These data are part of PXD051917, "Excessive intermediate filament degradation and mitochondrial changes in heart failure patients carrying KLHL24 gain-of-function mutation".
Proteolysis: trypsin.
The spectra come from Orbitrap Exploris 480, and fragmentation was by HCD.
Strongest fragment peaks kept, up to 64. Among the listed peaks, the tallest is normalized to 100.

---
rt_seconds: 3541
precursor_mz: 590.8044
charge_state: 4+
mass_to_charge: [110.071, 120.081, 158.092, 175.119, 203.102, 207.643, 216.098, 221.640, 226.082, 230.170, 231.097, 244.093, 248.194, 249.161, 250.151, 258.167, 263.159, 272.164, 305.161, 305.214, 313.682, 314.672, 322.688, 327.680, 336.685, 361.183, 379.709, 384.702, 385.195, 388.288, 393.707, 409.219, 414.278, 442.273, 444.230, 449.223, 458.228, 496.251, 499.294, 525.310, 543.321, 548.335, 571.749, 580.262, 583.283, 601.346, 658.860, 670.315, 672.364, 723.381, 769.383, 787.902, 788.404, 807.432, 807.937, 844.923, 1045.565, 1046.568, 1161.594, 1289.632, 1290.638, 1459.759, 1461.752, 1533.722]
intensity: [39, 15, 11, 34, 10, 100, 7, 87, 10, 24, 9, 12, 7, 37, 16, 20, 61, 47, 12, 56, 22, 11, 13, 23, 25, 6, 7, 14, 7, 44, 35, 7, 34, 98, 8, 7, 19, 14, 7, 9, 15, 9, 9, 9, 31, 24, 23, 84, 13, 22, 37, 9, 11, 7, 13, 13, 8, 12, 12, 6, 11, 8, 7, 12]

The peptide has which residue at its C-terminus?
That is arginine (R).

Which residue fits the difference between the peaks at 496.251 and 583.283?
Subtraction gives 87.032, which matches the residue mass of serine (S) (87.032).

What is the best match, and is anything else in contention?
(+304.21)-HTENEEDK(+304.21)VSSSSFR - 0.99

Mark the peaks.
442.273 b1
221.640 b1++
670.315 y6
263.159 b2-H2O++
305.214 intact tag
272.164 b2++
110.071 immonium H
769.383 y7
393.707 b4++
175.119 y1
414.278 a1
583.283 y5
336.685 b3++
601.346 y8++
658.860 y9++
327.680 b3-H2O++
723.381 y10++
458.228 b5++
543.321 b2
120.081 immonium F
384.702 b4-H2O++
496.251 y4
844.923 y12++
672.364 b3
244.093 int. EN
305.161 y2-NH3
158.092 y1-NH3
788.404 y11++ iso1
203.102 int. TE-CO
226.082 int. EN-H2O
231.097 int. TE
548.335 int. DK(+304.21)
787.902 y11++
571.749 b7-NH3++
580.262 b7++
525.310 b2-H2O
409.219 y3
449.223 b5-H2O++
385.195 y7++
216.098 int. EN-CO

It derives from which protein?
Bifunctional coenzyme A synthase (COASY, Q13057), residues 323 to 337.